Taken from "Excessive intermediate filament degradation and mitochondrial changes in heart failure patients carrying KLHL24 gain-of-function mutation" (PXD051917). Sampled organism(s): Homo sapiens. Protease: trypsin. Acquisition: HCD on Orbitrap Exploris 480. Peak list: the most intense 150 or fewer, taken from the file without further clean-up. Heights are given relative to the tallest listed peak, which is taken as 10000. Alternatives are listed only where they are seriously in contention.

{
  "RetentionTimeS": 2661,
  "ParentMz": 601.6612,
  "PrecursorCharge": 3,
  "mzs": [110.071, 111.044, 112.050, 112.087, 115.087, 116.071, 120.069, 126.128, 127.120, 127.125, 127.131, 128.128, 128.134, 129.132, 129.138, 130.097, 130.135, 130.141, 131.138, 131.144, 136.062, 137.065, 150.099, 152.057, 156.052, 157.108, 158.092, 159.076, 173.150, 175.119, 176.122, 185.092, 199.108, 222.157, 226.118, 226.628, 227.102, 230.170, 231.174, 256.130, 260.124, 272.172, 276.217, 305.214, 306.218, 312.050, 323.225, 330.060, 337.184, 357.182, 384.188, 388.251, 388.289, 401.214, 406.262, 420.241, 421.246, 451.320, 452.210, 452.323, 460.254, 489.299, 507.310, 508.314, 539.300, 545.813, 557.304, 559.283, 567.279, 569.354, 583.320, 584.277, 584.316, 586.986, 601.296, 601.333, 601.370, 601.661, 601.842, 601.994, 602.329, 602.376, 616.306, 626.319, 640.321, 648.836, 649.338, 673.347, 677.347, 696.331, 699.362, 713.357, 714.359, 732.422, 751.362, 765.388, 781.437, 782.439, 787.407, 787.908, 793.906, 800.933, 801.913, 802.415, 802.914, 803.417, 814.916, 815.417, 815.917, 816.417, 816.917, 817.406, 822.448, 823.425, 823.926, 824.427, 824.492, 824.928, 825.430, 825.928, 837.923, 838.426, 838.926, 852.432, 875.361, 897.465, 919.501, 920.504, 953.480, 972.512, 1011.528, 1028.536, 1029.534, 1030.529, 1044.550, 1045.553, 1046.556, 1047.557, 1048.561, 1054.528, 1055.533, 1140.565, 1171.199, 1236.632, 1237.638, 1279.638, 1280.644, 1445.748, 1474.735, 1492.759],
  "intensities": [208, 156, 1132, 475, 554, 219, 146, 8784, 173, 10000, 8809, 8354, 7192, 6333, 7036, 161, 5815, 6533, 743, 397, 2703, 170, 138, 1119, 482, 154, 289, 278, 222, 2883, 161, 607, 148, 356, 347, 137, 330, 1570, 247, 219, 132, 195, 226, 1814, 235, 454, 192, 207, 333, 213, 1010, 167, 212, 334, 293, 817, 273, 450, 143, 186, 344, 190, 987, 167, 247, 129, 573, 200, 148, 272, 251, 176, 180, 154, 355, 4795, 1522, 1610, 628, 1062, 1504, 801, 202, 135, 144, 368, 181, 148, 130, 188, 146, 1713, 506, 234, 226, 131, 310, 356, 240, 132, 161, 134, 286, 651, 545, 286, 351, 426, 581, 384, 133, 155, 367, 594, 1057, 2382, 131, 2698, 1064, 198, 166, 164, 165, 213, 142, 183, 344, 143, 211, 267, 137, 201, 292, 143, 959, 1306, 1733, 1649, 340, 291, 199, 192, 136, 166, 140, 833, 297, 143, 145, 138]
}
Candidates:
1) [+304.2071]-TTPQTTRPGPGTER | 0.99
Elemental formula: C69[13C]7H128N22[15N]2O26; Calculated monoisotopic mass: 1801.9607 Da; Precursor error: +0.6 ppm; Protein: Cadherin EGF LAG seven-pass G-type receptor 1 (CELSR1, Q9NYQ6); Residues: 2306-2319
Peaks accounted for:
Imm-R-NH3	112.087
reporter ion	126.128
reporter ion	127.120
reporter ion	127.125
reporter ion	127.131
reporter ion	128.128
reporter ion	128.134
reporter ion	129.132
reporter ion	129.138
reporter ion	130.135
reporter ion	130.141
reporter ion	131.138
reporter ion	131.144
y1-H2O	157.108
y1-NH3	158.092
y1	175.119
y1+i	176.122
PGT internal	256.130
whole tag	305.214
whole tag+i	306.218
y7²⁺	357.182
b1	406.262
b2-H2O	489.299
b2	507.310
b2+i	508.314
b7²⁺	545.813
y5	559.283
PQTTR internal	584.316
precursor³⁺	601.661
precursor³⁺+i	601.994
precursor³⁺+2i	602.329
y6	616.306
y12-NH3²⁺	640.321
y12²⁺	648.836
y12²⁺+i	649.338
y7-NH3	696.331
y13²⁺	699.362
y7	713.357
y7+i	714.359
b4	732.422
y8-NH3	852.432
y9-NH3	953.480
y10-NH3	1054.528
y10-NH3+i	1055.533
y12-NH3	1279.638
y12-NH3+i	1280.644